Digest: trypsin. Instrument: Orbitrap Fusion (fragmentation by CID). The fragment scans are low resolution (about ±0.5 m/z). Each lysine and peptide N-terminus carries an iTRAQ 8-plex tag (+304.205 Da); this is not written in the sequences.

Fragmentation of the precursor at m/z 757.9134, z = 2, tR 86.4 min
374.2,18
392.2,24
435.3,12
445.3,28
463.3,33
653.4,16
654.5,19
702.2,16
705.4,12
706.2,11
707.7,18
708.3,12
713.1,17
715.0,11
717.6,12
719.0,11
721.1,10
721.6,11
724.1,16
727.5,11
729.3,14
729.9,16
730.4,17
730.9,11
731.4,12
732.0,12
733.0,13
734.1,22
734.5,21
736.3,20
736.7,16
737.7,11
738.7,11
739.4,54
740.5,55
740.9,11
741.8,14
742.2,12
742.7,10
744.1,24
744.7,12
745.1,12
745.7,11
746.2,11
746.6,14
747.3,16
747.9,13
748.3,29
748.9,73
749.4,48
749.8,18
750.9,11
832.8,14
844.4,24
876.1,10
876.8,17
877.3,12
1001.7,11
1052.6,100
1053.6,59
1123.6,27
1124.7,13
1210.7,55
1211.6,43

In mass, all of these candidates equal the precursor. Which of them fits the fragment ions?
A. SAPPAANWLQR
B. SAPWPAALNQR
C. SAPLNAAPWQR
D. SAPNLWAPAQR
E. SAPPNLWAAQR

SAPPNLWAAQR, labeled E. The counts of b and y ions that match are 4 for A, 5 for B, 4 for C, 5 for D and 7 for E.

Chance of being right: 85%
Peaks accounted for: y3 374.2 | b1 392.2 | a2 435.3 | y4 or b2-H2O 445.3 | b2 463.3 | parent-H2O²⁺ 748.9 | y9 1052.6 | y9 13C 1053.6 | y10 1123.6